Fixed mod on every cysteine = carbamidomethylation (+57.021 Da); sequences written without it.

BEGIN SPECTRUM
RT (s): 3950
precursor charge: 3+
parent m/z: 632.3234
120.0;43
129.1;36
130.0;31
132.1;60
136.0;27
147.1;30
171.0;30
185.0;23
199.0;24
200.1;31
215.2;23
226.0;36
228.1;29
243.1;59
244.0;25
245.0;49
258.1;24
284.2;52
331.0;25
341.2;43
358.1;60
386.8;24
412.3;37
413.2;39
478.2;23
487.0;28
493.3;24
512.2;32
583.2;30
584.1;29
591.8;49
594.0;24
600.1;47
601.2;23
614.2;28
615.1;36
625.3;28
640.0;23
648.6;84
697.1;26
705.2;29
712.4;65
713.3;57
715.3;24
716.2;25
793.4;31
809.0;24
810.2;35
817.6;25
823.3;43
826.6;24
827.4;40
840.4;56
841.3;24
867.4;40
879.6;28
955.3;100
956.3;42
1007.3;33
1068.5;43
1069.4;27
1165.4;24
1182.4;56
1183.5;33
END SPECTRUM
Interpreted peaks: y1-H2O 129.1, y1 147.1, a2 215.2, b2 243.1, y2 284.2, b3 358.1, y3 413.2, y8 2+ 478.2, b4 487.0, y4 512.2, y10 2+ 591.8, b5 600.1, b5 iso1 601.2, y5 625.3, y11 2+ 648.6, y12 2+ 705.2, y6 712.4, b7 or y14 2+ 827.4, y7 840.4, y7 iso1 841.3, y8 955.3, y8 iso1 956.3, y9 1068.5, y9 iso1 1069.4, b10-H2O or y10-NH3 1165.4, y10 1182.4
Proposed peptide: NQDELLNLDQSLVEHK
Probability: 0.99
Error: +2.7 ppm | Backbone bonds with an ion: 14 of 15 | Precursor neutral mass: 1893.948 Da

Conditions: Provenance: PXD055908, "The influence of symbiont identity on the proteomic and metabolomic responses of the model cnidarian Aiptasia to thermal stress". Sample from Exaiptasia diaphana. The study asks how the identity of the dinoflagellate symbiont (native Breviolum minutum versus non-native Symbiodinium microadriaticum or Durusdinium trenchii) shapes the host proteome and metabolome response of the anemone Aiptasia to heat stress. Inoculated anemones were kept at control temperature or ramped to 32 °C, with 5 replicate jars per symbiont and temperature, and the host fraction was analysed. The sample: material: host tissue fraction (symbionts removed). Cleavage enzyme: trypsin. The peptide ions were fragmented by HCD; the mass spectrometer was Orbitrap Fusion Lumos. The fragment scans are low resolution (about ±0.5 m/z).